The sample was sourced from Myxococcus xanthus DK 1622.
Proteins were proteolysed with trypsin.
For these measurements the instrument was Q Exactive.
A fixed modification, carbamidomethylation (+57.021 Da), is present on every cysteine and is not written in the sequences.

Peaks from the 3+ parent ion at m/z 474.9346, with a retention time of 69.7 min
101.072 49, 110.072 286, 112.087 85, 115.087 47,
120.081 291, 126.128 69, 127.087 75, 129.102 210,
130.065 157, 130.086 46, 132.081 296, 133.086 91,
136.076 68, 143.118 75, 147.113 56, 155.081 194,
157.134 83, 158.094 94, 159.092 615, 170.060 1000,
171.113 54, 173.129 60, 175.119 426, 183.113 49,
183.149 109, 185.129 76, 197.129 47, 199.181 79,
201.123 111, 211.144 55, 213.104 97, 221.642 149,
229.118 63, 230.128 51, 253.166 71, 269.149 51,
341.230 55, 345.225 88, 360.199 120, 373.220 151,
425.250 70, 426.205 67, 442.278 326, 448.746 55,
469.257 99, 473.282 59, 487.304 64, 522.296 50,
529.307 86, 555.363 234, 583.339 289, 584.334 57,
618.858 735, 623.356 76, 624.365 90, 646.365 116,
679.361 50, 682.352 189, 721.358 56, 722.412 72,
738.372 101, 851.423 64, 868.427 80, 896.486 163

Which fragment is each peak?
175.119 is y_1 +R, 345.225 is y_3 +GL, 442.278 is y_4 +P, 221.642 is y_4++, 555.363 is y_5 +L, 896.486 is y_8 +PED, 448.746 is y_8++, 583.339 is y_10++ +LR, 618.858 is y_11++ +A, 624.365 is b_5, 868.427 is b_7 +ED, 158.094 is y_1-NH3, 425.250 is y_4-NH3, 426.205 is b_7-NH3++, 230.128 is a_2, 469.257 is precursor-NH3+++, 341.230 is int. ALR, 112.087 is immonium R-NH3, 159.092 is immonium W

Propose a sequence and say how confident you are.
WALRPEDLPGLR (99%)

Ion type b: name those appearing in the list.
b5 and b7.

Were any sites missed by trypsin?
No, none.

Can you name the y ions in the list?
y1, y3, y4, y5, y8, y10 and y11.